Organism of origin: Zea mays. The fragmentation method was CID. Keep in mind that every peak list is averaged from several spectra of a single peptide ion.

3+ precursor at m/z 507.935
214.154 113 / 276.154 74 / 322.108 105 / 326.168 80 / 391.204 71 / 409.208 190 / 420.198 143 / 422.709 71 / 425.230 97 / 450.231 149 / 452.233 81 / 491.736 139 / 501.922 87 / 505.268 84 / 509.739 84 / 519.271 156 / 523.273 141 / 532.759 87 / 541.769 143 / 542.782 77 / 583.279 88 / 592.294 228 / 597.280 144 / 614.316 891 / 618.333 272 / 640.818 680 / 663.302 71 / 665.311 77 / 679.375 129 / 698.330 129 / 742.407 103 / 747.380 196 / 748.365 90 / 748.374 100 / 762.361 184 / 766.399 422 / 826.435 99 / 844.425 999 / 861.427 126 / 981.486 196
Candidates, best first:
1. QLPTTHPEVVSGEK [99%]
Modifications: none
Chemical formula: C66H108N18O23
Explained intensity: 57%
Bonds covered: 10 of 13
Order taken from the database: Q1-L2, S11-G12, E13-K14
Peak assignments:
y2 276.154
y4 420.198
y5 519.271
y6 618.333
y7 747.380
y8 844.425
y8^2 422.709
y9 981.486
y10^2 541.769
y11^2 592.294
y12^2 640.818
y8-18 826.435
y10-18^2 532.759
y11-18^2 583.279
b5-18 523.273
b10-18^2 542.782
a2 214.154
precursor-18^3 501.922
internal PEV 326.168
internal PEVV 425.230
internal PTTHPE 663.302
y7 isotope 748.374